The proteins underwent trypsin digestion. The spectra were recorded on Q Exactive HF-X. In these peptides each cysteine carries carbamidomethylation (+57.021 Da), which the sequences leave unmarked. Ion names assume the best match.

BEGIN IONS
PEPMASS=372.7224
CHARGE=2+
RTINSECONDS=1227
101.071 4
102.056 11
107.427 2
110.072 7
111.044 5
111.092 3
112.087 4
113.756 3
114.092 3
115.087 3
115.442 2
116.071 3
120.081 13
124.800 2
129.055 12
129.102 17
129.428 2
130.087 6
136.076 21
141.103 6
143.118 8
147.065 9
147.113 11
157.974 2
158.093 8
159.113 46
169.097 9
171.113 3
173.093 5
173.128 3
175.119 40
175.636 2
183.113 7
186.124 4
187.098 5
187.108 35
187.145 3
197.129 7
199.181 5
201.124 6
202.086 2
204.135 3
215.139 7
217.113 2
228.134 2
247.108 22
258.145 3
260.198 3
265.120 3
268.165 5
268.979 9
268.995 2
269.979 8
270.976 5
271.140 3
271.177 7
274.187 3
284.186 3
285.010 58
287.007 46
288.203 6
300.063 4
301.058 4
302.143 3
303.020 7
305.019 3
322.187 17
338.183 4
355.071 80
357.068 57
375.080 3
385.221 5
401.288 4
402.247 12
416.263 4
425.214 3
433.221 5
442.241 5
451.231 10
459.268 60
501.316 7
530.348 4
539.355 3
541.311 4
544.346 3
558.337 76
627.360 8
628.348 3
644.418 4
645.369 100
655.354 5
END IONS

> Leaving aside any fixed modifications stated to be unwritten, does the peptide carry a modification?
The answer is no.

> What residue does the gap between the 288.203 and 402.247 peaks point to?
The peaks are 114.044 apart, matching asparagine (N) with residue mass 114.043.

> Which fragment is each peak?
y1 +R at 175.119, y2 +L at 288.203, y3 +N at 402.247, y4 +G at 459.268, y5 +V at 558.337, y6 +S at 645.369, b2 +VS at 187.108, y1-NH3 at 158.093, y2-NH3 at 271.177, y3-NH3 at 385.221, y4-NH3 at 442.241, y5-NH3 at 541.311, y6-H2O at 627.360, y6-NH3 at 628.348, b2-H2O at 169.097, b3-H2O at 268.165, a2 at 159.113, int. NL at 228.134, int. VGN at 271.140, imm R-NH3 at 112.087

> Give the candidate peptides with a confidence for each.
1. VSVGNLR, probability 99%

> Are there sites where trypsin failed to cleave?
There are none.

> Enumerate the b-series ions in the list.
b2.

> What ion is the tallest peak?
The ion y6 accounts for m/z 645.369: the last 6 residues (SVGNLR), charge 1+.